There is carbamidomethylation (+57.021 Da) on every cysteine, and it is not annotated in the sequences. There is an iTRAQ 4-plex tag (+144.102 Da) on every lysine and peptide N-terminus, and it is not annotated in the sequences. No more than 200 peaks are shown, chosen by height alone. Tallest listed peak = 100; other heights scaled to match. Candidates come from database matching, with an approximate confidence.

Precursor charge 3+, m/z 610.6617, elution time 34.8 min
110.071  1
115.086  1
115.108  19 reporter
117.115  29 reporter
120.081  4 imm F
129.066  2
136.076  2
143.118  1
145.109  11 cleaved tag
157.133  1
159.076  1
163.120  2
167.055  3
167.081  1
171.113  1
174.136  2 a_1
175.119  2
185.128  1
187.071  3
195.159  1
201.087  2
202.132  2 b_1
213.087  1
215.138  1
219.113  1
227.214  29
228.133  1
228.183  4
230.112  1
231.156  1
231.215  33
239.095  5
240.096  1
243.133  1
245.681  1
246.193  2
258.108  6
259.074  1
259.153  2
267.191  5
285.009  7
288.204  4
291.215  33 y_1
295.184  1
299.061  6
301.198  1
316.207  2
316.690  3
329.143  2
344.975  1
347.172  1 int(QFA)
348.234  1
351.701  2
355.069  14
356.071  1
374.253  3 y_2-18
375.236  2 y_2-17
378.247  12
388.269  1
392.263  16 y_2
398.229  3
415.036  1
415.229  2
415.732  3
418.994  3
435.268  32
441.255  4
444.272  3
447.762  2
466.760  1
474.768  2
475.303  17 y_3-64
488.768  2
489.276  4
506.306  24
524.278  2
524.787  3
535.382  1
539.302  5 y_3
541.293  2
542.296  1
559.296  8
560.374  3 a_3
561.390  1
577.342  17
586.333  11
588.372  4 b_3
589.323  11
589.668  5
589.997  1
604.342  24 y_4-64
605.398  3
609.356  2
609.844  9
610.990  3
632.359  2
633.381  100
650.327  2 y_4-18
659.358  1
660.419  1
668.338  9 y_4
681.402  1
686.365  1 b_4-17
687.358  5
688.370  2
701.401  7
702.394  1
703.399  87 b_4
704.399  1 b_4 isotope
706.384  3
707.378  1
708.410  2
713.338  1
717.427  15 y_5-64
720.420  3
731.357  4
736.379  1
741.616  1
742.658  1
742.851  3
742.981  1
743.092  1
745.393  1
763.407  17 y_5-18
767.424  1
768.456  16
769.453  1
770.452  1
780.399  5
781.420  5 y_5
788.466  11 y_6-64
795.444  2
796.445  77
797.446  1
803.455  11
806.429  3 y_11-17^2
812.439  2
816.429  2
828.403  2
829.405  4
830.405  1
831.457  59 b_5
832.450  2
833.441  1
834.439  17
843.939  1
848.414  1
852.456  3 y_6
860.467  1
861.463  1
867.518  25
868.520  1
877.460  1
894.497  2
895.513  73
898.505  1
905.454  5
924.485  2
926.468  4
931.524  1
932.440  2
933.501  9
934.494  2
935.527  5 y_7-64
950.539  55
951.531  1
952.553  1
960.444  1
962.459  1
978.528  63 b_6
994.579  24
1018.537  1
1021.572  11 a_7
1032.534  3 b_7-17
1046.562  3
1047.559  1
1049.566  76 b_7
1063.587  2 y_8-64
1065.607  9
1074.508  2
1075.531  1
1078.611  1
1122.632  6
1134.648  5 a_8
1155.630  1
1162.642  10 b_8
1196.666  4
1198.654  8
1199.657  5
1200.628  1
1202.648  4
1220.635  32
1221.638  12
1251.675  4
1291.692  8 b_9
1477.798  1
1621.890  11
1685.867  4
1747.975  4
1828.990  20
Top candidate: GNKDQFAIEM(ox)TK (very strong, 99%)
PTMs: oxidation on M10; Chemical formula: C71[13C]9H132N19[15N]3O24S; Intensity explained: 37%; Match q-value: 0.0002
Looks chimeric with: KTDYVVAGEAAGSK, charge 3, m/z 610.01; its peaks: 378.247 (y_2), 435.268 (y_3), 506.306 (y_4), 577.342 (y_5), 633.381 (b_3), 706.384 (y_6), 796.445 (b_4), 834.439 (y_8), 895.513 (b_5), 994.579 (b_6)

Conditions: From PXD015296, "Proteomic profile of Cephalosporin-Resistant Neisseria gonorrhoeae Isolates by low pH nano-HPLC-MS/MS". Sample: Neisseria gonorrhoeae. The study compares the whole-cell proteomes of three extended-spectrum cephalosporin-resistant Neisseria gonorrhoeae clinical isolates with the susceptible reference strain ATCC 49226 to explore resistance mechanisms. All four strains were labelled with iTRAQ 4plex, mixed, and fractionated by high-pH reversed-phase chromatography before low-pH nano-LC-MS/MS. The sample: material: cells; medium: GC agar; time: 20 h growth; extract: whole-cell lysate, tryptic peptides; itraq channels: reference strain ATCC 49226 (114) and three cephalosporin-resistant clinical isolates (115, 116, 117). Enzyme: trypsin. MS used: Q Exactive.